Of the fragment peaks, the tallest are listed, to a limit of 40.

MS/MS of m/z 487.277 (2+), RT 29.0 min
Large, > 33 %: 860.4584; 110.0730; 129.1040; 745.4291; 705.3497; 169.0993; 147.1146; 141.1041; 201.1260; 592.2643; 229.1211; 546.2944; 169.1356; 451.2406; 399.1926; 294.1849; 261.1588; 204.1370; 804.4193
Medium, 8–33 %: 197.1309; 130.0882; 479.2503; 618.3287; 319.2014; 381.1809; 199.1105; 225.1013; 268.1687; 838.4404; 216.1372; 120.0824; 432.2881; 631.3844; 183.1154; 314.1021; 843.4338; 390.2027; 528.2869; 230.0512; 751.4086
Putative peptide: IDNAQLTAK [confident, 99%]
Modifications: none
Monoisotopic mass: 972.5240 Da
Intensity explained: 34%
Bond coverage: 6 of 8
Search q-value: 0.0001
Observed mass: 972.539 Da
Residues whose order the peaks leave open: A4-Q5, T7-A8
Fragment matches: [(129.1040, "y1-H2O"), (130.0882, "y1-NH3"), (147.1146, "y1"), (201.1260, "a2"), (229.1211, "b2"), (319.2014, "y3"), (432.2881, "y4"), (631.3844, "y6"), (745.4291, "y7"), (843.4338, "y8-NH3"), (860.4584, "y8")]

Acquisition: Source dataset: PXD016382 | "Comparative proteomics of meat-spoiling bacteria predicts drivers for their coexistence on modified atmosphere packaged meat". Conditions of this sample: material: bacterial cells; medium: meat simulation medium; time: exponential growth phase. Digestion enzyme: trypsin. Instrument used: Q Exactive HF-X. Fragmentation used: HCD.